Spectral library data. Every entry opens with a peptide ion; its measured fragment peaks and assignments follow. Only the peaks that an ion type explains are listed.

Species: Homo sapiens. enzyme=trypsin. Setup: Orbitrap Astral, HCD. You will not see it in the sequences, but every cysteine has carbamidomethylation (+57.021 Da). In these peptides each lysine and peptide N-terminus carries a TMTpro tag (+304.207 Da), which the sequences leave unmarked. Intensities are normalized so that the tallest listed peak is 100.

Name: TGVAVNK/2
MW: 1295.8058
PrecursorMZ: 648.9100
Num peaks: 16
305.215 63 cleaved tag
378.266 16 a1
406.263 56 b1
451.320 62 y1
463.284 59 b2
534.357 33 a3
548.338 10 y2-NH3
562.350 62 b3
565.362 83 y2
633.390 100 b4
664.431 38 y3
704.463 12 a5
732.457 98 b5
735.467 86 y4
846.503 41 b6
891.556 52 y6
Conf.: very strong, 99%

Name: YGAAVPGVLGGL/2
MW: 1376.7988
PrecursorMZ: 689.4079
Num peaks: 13
189.123 8 y2
246.144 8 y3
254.149 74 int(VPG)
305.216 15 cleaved tag
325.188 12 int(AVPG)
359.227 21 y4
367.234 9 int(PGVL)
424.254 26 int(PGVLG)
525.303 9 b2
596.333 36 b3
667.373 100 b4
766.444 100 b5
920.514 18 b7
Conf.: very strong, 99%